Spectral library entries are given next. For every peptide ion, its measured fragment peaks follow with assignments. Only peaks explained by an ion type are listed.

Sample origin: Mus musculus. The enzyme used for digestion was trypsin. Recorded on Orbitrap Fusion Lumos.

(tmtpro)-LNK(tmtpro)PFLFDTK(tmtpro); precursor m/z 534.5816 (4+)
120.081 22 F immonium
189.087 1 int(DT-CO)
217.082 1 int(DT)
217.133 7 int(PF-CO)
235.108 2 int(FD-CO)
245.128 5 int(PF)
263.103 2 int(FD)
305.214 15 whole tag
358.213 1 int(PFL)
390.304 2 a1
418.299 14 b1
451.320 27 y1
474.314 1 b3-NH3++
532.342 8 b2
547.353 1 int(NK(tmtpro))
552.368 22 y2
649.384 11 y3-H2O
667.395 19 y3
796.452 5 y4-H2O
814.463 9 y4
927.546 1 y5
936.649 15 a3
964.644 100 b3
1061.697 3 b4
1180.770 25 a5
1191.739 1 b5-NH3
1208.765 54 b5
1293.854 9 a6
1321.849 16 b6
1583.945 2 b8
How sure: 99%

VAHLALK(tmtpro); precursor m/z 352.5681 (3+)
110.071 100 H immonium
143.117 13 a2
171.112 4 b2
290.161 13 b3-H2O
305.214 95 whole tag
308.171 91 b3
322.187 34 int(AHL)
393.224 11 int(AHLA)
393.260 9 a4
421.255 19 b4
451.319 100 y1
464.298 5 a5
492.292 7 b5
564.403 8 y2
635.439 5 y3
How sure: 95%

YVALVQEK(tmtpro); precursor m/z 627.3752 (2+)
136.075 42 Y immonium
143.117 1 int(VA-CO)
157.133 11 int(AL-CO)
171.112 5 int(VA)
185.128 19 int(AL)
185.164 5 int(LV-CO)
200.139 2 int(VQ-CO)
213.159 3 int(LV)
228.134 6 int(VQ)
230.113 2 int(QE-CO)
235.144 60 a2
240.098 2 int(QE-H2O)
258.108 4 int(QE)
263.139 100 b2
284.196 18 int(VAL)
305.214 28 whole tag
334.176 85 b3
419.263 11 a4
447.259 6 b4
451.319 85 y1
562.351 9 y2-H2O
580.361 49 y2
690.409 22 y3-H2O
691.393 32 y3-NH3
708.419 40 y3
807.487 12 y4
920.570 2 y5
991.614 2 y6
How sure: 98%

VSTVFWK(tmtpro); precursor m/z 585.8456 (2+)
120.081 18 F immonium
159.091 9 W immonium
159.113 4 a2
169.097 7 b2-H2O
171.076 5 int(ST-H2O)
173.128 17 int(TV-CO)
183.113 3 int(TV-H2O)
187.107 6 b2
189.087 3 int(ST)
201.123 7 int(TV)
219.149 11 int(VF-CO)
247.144 8 int(VF)
270.144 70 b3-H2O
288.155 12 b3
305.214 15 whole tag
306.160 7 int(FW-CO)
334.155 5 int(FW)
369.213 8 b4-H2O
435.223 2 int(STVF)
451.319 100 y1
620.372 3 y2-NH3
637.398 69 y2
720.365 2 b6
784.466 46 y3
883.534 4 y4
How sure: 95%